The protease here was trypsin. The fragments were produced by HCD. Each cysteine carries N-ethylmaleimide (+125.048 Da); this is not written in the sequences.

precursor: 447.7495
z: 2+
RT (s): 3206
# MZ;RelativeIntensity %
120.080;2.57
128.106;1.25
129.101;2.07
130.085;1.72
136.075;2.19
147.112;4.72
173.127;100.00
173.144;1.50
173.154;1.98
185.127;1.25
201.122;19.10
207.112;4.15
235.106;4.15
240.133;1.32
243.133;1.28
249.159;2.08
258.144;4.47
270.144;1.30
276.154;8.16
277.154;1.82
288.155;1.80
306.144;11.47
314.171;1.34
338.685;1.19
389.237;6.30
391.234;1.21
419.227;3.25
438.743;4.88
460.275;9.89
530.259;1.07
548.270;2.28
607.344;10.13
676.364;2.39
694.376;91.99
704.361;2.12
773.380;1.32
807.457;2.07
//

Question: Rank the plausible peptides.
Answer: SLSFALEK - almost certain, 99%

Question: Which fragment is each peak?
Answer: 120.080 [Imm-F] | 129.101 [y1-H2O] | 130.085 [y1-NH3] | 147.112 [y1] | 173.127 [a2] | 185.127 [AL internal] | 201.122 [b2] | 207.112 [SF-CO internal] | 235.106 [SF internal] | 243.133 [LE internal] | 258.144 [y2-H2O] | 270.144 [b3-H2O] | 276.154 [y2] | 288.155 [b3] | 306.144 [SFA internal] | 314.171 [ALE internal] | 338.685 [y6-H2O^2] | 389.237 [y3] | 419.227 [LSFA internal] | 438.743 [parent-H2O^2] | 460.275 [y4] | 607.344 [y5] | 676.364 [y6-H2O] | 694.376 [y6] | 807.457 [y7]

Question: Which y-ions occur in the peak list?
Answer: y1, y2, y3, y4, y5, y6 and y7.

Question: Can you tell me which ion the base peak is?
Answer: The ion at m/z 173.127 is a2, corresponding to the first 2 residues (SL), charge 1+, minus CO.

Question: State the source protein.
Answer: Phospholipid-transporting ATPase (Rt10032_c19g6151, A0A511KRH8, Rhodotorula toruloides), residues 925 to 932 (other genes whose proteins hold it: 3).